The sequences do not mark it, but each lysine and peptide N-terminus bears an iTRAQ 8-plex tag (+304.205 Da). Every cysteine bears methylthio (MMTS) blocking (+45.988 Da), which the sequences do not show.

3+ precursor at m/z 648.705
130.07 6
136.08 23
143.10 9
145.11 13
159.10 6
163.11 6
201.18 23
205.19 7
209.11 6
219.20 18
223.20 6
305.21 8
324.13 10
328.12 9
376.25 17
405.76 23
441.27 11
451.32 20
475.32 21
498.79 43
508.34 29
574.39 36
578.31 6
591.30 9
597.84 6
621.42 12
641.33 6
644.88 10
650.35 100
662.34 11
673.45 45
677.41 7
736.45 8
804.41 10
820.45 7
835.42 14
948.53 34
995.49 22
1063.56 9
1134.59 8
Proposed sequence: AVVVHADPDDLGK (confidence 99%)
Matched intensity: 52%
Order not shown by the fragments: P8-D9
Peak assignments:
mz,ion
451.32,y1
508.34,y2
621.42,y3
736.45,y4
948.53,y6
1063.56,y7
1134.59,y8
376.25,b1
475.32,b2
574.39,b3
673.45,b4
405.76,b5²⁺
441.27,b6²⁺
498.79,b7²⁺
662.34,b10²⁺
324.13,internal HAD
328.12,internal DPD

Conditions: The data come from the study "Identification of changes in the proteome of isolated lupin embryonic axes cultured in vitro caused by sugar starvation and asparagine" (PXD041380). Species in the dataset: Lupinus albus and Lupinus mutabilis. Sample conditions: material: embryonic axes; time: 96 h in vitro culture; medium: Heller medium. Proteins were digested with trypsin. These spectra were measured on Q Exactive.